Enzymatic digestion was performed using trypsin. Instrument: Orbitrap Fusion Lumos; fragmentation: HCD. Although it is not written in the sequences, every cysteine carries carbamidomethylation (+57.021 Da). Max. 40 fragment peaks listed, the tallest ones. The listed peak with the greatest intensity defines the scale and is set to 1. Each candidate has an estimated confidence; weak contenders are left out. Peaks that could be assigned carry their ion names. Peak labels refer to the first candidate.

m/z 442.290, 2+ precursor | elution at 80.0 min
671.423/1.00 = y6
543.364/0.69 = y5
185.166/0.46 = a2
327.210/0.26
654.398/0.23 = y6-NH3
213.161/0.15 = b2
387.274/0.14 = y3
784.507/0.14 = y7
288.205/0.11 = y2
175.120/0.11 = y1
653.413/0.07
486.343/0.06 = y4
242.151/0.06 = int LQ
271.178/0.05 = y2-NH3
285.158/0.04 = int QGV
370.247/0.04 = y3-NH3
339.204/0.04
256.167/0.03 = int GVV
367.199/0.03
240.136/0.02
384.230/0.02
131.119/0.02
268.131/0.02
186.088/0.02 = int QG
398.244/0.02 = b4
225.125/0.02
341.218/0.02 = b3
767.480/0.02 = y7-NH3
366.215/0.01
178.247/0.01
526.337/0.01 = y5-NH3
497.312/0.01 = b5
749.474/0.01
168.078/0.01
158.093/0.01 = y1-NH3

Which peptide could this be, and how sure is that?
1) VLQGVVIR: 99%

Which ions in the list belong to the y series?
y1, y2, y3, y4, y5, y6 and y7.

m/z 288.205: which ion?
That peak, m/z 288.205, is y2: the last 2 residues (IR), charge 1+.

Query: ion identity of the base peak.
The ion observed at m/z 671.423 is y6. It represents the last 6 residues (QGVVIR), charge 1+.

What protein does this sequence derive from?
Large ribosomal subunit protein uL14 (rpl-23, P48158), residues 76 to 83.